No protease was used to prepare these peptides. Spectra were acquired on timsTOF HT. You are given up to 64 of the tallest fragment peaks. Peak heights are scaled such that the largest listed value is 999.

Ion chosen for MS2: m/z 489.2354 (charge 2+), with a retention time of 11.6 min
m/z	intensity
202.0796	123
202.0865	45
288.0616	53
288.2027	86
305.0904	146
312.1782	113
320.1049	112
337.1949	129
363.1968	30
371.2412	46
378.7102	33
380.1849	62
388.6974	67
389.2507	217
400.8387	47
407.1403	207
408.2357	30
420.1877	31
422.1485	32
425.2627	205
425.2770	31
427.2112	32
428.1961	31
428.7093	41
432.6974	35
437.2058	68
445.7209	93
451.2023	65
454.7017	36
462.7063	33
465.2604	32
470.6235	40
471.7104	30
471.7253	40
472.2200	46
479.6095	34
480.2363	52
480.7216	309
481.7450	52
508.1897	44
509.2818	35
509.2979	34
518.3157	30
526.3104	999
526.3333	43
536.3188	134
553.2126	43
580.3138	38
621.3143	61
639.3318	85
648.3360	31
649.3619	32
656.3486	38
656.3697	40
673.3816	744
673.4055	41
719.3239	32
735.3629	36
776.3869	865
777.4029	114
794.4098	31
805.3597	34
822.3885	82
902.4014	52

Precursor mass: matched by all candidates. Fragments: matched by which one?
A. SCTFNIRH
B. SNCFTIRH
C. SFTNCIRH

SNCFTIRH (B). Matched b and y ion counts: 5 for A, 12 for B and 5 for C.

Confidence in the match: 0.99
Peak assignments: 202.0796 -> b2, 288.0616 -> b3-NH3, 305.0904 -> b3, 312.1782 -> y2, 337.1949 -> y5²⁺, 371.2412 -> TIR internal, 380.1849 -> y6-NH3²⁺, 388.6974 -> y6²⁺, 408.2357 -> y3-NH3, 425.2627 -> y3, 437.2058 -> y7-NH3²⁺, 445.7209 -> y7²⁺, 480.2363 -> parent-H2O²⁺, 480.7216 -> parent-NH3²⁺, 509.2818 -> y4-NH3, 526.3104 -> y4, 553.2126 -> b5, 656.3486 -> y5-NH3, 673.3816 -> y5, 776.3869 -> y6, 805.3597 -> b7-NH3, 822.3885 -> b7